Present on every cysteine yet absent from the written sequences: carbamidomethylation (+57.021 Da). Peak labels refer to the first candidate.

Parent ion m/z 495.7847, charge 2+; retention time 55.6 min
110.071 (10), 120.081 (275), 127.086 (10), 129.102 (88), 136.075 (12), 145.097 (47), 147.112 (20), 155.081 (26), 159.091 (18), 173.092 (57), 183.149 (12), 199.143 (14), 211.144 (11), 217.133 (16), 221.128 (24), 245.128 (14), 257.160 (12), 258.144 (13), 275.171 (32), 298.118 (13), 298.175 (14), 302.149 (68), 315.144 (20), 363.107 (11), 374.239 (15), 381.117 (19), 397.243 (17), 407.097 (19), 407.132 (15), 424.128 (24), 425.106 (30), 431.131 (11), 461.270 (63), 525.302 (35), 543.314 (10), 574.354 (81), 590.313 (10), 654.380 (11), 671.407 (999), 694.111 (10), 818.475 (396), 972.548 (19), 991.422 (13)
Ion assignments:
- 147.11: y1
- 275.17: y2
- 374.24: y3
- 461.27: y4
- 574.35: y5
- 671.41: y6
- 818.48: y7
- 173.09: b2
- 129.10: y1-H2O
- 257.16: y2-H2O
- 258.14: y2-NH3
- 654.38: y6-NH3
- 155.08: b2-H2O
- 302.15: b3-H2O
- 145.10: a2
- 183.15: int(PL-CO)
- 211.14: int(PL)
- 217.13: int(FP-CO)
- 245.13: int(FP)
- 298.18: int(PLS)
- 397.24: int(PLSV)
- 525.30: int(PLSVQ)
- 120.08: imm F
Candidate: ATFPLSVQK (near certain)
Molecular formula: C46H75N11O13
Calculated monoisotopic mass: 989.5546 Da
Bonds covered: 7 of 8
Neutral mass: 989.555 Da

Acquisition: Sample organism: Homo sapiens. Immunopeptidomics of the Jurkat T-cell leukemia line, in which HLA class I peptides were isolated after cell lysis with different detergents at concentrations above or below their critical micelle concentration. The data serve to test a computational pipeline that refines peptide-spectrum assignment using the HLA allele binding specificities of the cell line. Which protease was used? None; the peptides were measured undigested. Measured on Orbitrap Fusion Lumos.